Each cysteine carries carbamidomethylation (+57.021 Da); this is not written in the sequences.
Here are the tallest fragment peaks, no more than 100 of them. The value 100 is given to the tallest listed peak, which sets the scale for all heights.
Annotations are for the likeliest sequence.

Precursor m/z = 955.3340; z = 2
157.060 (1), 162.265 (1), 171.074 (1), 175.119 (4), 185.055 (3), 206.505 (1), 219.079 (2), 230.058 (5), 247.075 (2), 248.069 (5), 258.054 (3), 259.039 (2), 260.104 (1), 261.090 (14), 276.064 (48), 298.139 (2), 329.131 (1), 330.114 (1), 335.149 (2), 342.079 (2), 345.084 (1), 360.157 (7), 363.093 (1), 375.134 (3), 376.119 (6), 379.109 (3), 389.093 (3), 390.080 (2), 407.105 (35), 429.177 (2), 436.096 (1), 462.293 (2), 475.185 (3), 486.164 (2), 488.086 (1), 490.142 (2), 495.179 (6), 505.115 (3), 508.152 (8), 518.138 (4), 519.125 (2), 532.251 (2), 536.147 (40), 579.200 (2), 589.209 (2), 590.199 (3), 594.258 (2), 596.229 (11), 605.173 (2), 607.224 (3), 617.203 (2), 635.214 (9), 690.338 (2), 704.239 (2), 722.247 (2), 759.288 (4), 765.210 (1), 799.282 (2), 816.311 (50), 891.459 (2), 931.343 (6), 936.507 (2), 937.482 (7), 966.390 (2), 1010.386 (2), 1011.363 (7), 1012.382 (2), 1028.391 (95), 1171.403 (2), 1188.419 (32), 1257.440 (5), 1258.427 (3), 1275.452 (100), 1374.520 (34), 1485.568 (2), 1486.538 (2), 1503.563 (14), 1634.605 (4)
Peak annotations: 175.12 [y1] | 335.15 [y2] | 495.18 [y3] | 596.23 [y4] | 759.29 [y5] | 816.31 [y6] | 931.34 [y7] | 1028.39 [y8] | 1188.42 [y9] | 1275.45 [y10] | 1374.52 [y11] | 1503.56 [y12] | 1634.61 [y13] | 276.06 [b2] | 407.11 [b3] | 536.15 [b4] | 635.21 [b5] | 722.25 [b6] | 579.20 [y4-NH3] | 799.28 [y6-NH3] | 1010.39 [y8-H2O] | 1011.36 [y8-NH3] | 1171.40 [y9-NH3] | 1257.44 [y10-H2O] | 1258.43 [y10-NH3] | 1486.54 [y12-NH3] | 258.05 [b2-H2O] | 389.09 [b3-H2O] | 518.14 [b4-H2O] | 617.20 [b5-H2O] | 704.24 [b6-H2O] | 248.07 [a2] | 379.11 [a3] | 508.15 [a4] | 607.22 [a5] | 219.08 [internal DM-CO] | 247.08 [internal DM] | 261.09 [internal ME] | 360.16 [internal MEV] | 376.12 [internal DME] | 475.19 [internal DMEV]
Ranked matches:
- CDMEVSCPDGYTCCR, 99%
Error: -1.8 ppm
Order taken from the database: C1-D2

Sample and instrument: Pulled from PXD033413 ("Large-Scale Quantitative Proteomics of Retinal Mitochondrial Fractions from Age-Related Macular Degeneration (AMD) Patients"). The sample originates from Homo sapiens. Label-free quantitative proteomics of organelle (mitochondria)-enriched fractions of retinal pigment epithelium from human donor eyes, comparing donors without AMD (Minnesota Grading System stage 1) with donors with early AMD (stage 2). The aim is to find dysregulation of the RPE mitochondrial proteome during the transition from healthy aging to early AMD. Conditions of this sample: material: retinal pigment epithelium, organelle-enriched fraction; clinical group: no AMD (Minnesota Grading System stage 1). Proteins were proteolysed with trypsin. Acquired on Orbitrap Fusion Lumos.